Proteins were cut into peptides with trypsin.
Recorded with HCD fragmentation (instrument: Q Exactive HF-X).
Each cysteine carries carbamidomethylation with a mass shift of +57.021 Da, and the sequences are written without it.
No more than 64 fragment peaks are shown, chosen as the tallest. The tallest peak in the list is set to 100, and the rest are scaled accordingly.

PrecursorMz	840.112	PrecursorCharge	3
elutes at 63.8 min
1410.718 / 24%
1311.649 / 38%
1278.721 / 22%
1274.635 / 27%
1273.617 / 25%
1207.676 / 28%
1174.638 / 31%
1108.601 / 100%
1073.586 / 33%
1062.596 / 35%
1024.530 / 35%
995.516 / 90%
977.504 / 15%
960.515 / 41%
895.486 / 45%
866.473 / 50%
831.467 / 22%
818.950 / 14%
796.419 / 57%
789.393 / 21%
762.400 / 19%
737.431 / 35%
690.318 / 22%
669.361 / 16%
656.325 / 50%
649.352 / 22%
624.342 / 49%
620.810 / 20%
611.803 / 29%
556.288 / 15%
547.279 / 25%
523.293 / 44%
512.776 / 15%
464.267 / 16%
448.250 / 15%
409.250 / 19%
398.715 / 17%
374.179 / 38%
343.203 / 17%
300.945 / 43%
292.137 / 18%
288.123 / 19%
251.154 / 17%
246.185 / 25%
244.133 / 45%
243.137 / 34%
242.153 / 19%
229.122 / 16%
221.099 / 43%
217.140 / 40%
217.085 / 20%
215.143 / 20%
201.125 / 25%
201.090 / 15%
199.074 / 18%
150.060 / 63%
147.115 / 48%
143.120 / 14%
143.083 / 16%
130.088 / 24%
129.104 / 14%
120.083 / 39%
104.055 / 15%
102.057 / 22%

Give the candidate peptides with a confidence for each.
LHNVANFVESEAVIEELTNYVK
Certainty: 99%

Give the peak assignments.
102.057: immonium E
120.083: immonium F
129.104: y1-H2O
130.088: y1-NH3
147.115: y1
199.074: internal-ES-H2O
201.090: internal-EA
201.125: internal-VE-CO
215.143: internal-LT
217.085: internal-ES
229.122: internal-VE
243.137: internal-IE
246.185: y2
251.154: b2
288.123: internal-SEA
398.715: b7++
409.250: y3
448.250: b8++
464.267: b4
512.776: b9++
523.293: y4
547.279: b10-H2O++
556.288: b10++
611.803: b11-H2O++
620.810: b11++
624.342: y5
649.352: b6
656.325: b12++
737.431: y6
762.400: b14++
796.419: b7
866.473: y7
895.486: b8
977.504: y8-H2O
995.516: y8
1024.530: b9
1108.601: y9
1207.676: y10
1278.721: y11
1311.649: b12
1410.718: b13

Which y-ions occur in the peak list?
y1, y2, y3, y4, y5, y6, y7, y8, y9, y10 and y11.

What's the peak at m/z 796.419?
The ion b7 gives the peak at m/z 796.419; it corresponds to the first 7 residues (LHNVANF), charge 1+.

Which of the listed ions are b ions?
b2, b4, b6, b7, b8, b9, b10, b11, b12, b13 and b14.